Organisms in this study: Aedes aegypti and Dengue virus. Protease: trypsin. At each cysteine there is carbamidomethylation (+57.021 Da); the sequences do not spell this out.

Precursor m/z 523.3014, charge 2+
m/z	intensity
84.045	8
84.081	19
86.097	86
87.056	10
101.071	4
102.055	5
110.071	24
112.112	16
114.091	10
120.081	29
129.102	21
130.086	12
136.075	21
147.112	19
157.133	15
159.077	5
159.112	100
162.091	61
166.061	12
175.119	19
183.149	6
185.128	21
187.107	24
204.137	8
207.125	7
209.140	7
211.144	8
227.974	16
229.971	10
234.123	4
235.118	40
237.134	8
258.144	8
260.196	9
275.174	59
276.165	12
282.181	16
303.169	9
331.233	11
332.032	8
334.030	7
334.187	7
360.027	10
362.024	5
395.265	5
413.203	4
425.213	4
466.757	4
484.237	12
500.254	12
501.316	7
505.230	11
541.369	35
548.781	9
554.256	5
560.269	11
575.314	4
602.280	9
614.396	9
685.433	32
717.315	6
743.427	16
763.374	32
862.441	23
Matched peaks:
147.112 y1
260.196 y2
331.233 y3
541.369 y5
743.427 y7
303.169 b2
505.230 b4
602.280 b5
129.102 y1-H2O
130.086 y1-NH3
112.112 a1
275.174 a2
282.181 internal PLA
395.265 internal PLAL
413.203 internal SDPL
84.081 K-NH3 immonium
86.097 L/I immonium
136.075 Y immonium
Best hit: [Delta:H(2)C(2)]-IYSDPLALK
Probability correct: 0.85
Calculated mass: 1044.5855 Da
Explained intensity: 35%
Precursor neutral mass: 1044.588 Da
Residues the ladder does not order: I1-Y2, S3-D4